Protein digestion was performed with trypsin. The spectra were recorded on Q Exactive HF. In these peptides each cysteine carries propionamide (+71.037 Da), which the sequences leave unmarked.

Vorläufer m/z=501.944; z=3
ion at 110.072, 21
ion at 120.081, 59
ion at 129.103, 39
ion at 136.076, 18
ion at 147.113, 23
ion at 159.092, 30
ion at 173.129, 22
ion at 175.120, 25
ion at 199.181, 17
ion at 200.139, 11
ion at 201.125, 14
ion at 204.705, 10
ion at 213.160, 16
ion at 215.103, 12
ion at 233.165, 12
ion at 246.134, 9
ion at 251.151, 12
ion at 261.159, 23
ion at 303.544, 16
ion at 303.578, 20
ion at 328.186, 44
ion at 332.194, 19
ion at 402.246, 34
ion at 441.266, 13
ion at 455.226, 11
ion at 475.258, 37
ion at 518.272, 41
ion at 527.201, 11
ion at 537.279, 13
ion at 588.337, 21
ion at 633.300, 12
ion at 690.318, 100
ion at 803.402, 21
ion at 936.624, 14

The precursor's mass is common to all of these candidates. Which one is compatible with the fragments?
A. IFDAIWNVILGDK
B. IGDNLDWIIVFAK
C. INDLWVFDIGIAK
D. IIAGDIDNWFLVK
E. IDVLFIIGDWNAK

Answer: E
Matched b and y ion counts: 2 for A, 1 for B, 1 for C, 1 for D and 9 for E.

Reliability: near certain, 98%
Ions assigned:
* 147.113 = y1
* 332.194 = y3
* 518.272 = y4
* 633.300 = y5
* 690.318 = y6
* 803.402 = y7
* 328.186 = b3
* 441.266 = b4
* 588.337 = b5
* 129.103 = y1-H2O
* 200.139 = y2-H2O
* 201.125 = a2
* 213.160 = internal VL
* 215.103 = internal DV
* 233.165 = internal LF-CO
* 261.159 = internal LF
* 120.081 = imm. F
* 159.092 = imm. W